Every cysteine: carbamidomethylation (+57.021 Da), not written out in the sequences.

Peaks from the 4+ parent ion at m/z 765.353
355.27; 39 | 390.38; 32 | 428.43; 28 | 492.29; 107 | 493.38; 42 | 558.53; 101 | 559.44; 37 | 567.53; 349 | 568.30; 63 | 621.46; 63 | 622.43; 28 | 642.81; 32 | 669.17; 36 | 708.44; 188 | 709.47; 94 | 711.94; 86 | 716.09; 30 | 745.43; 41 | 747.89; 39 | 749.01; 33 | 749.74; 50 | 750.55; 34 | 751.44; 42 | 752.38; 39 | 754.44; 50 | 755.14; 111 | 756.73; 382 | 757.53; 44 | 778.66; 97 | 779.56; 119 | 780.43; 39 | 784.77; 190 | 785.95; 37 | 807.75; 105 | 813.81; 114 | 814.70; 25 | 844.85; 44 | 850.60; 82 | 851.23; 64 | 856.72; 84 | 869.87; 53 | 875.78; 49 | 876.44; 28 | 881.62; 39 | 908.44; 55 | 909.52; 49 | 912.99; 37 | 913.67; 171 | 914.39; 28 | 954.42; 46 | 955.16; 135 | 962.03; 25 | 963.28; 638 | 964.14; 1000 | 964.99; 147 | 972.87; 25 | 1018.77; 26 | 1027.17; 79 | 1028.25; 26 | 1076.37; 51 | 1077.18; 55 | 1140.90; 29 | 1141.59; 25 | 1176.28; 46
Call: RLDLPEGYDGWQAHDATPQEASEGIM[Oxidation]R
Estimated probability: 99%
Modified residues: oxidation on M26
Molecular formula: C130H196N38O46S
Calculated mass: 3057.3887 Da
Bonds covered: 7 of 26
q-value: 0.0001
Residues whose order the peaks leave open: R1-A13, H14-A16, P18-Q19, E20-A21, G24-R27
Peaks accounted for:
mz,ion
492.29,y4
493.38,y4 M+1
567.53,y10²⁺
621.46,y5
622.43,y5 M+1
708.44,y6
709.47,y6 M+1
751.44,b13²⁺
779.56,y7 or y14²⁺
784.77,b21³⁺
813.81,b22³⁺
856.72,b23³⁺
908.44,y8
912.99,b16²⁺
963.28,b17²⁺ or y17-H2O²⁺
1176.28,b21²⁺

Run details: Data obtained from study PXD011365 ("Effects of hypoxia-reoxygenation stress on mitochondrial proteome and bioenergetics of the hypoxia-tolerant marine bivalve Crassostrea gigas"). The sample was obtained from Magallana gigas. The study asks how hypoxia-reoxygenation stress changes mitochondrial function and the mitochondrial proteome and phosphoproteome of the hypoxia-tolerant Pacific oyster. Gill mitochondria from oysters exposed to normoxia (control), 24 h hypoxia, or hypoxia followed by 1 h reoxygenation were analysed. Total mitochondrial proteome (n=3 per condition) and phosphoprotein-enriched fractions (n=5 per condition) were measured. Sample conditions: material: gill mitochondria; extract: phosphoprotein-enriched mitochondrial proteins. Cleavage enzyme: trypsin. Expect fragment mass errors of up to 0.5 m/z.